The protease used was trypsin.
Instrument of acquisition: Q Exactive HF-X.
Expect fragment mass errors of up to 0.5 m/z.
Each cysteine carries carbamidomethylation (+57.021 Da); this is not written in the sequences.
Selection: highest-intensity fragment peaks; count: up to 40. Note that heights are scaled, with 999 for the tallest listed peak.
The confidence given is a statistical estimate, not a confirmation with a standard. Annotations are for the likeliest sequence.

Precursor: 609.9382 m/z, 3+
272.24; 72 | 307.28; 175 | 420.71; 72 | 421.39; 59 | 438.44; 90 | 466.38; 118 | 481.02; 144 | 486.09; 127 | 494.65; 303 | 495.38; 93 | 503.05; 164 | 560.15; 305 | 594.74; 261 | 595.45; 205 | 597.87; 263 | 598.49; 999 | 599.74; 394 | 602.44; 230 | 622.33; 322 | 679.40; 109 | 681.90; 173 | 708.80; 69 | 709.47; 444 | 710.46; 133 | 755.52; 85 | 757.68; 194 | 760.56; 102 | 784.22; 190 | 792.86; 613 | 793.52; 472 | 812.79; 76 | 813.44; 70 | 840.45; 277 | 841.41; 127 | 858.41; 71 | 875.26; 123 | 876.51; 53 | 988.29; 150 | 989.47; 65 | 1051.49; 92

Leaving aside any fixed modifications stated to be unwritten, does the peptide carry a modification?
No reportable modification.

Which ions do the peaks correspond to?
mz,ion
466.38,y4
622.33,y6
709.47,y7
840.45,y8
420.71,y8 2+
757.68,y13 2+
792.86,y14 2+
875.26,b7
438.44,b7 2+
988.29,b8
494.65,b8 2+
560.15,b9 2+
681.90,b12 2+
755.52,b13 2+
812.79,b14 2+
858.41,b7-NH3
594.74,b10-H2O 2+
710.46,y7 iso1
989.47,b8 iso1

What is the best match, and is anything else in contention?
NEADRCEIMSGVFDGK, confident

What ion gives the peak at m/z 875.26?
m/z 875.26, ion b7, the first 7 residues (NEADRCE), charge 1+.

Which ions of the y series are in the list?
y4, y6, y7, y8, y13 and y14.